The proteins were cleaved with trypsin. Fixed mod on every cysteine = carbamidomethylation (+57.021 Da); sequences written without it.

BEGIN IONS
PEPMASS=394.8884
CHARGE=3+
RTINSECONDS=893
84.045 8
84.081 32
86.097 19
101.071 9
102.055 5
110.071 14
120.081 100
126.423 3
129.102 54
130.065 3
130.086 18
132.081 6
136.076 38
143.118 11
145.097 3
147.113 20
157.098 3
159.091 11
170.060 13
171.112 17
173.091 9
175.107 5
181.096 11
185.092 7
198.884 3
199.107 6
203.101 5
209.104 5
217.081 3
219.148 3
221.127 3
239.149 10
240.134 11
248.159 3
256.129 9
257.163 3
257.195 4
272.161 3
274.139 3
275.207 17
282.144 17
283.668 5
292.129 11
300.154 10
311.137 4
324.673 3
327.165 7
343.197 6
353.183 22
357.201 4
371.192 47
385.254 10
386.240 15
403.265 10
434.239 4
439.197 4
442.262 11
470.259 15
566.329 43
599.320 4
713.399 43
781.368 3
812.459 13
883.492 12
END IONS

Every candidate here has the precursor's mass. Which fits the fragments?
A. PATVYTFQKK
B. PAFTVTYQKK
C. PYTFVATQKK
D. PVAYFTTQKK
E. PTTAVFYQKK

Result: E, PTTAVFYQKK. Matched b and y fragment ions: 3 for A, 5 for B, 3 for C, 3 for D and 13 for E.

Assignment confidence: very strong
Matched peaks:
- y1, 147.113
- y2, 275.207
- y3, 403.265
- y4, 566.329
- y4^2, 283.668
- y5, 713.399
- y5^2, 357.201
- y6, 812.459
- y7, 883.492
- b2, 199.107
- b3, 300.154
- b4, 371.192
- b5, 470.259
- y1-H2O, 129.102
- y1-NH3, 130.086
- y2-H2O, 257.195
- y3-H2O, 385.254
- y3-NH3, 386.240
- b2-H2O, 181.096
- b3-H2O, 282.144
- b4-H2O, 353.183
- b6-H2O, 599.320
- a2, 171.112
- a3, 272.161
- a4, 343.197
- a5, 442.262
- int(TA-CO), 145.097
- int(TA), 173.091
- int(TT-CO), 175.107
- int(TT-H2O), 185.092
- int(TT), 203.101
- int(TTA-H2O), 256.129
- int(QK), 257.163
- int(TTA), 274.139
- int(YQ), 292.129
- int(FY), 311.137
- int(FYQ), 439.197
- immonium Q-NH3, 84.045
- immonium K-NH3, 84.081
- immonium Q, 101.071
- immonium F, 120.081
- immonium Y, 136.076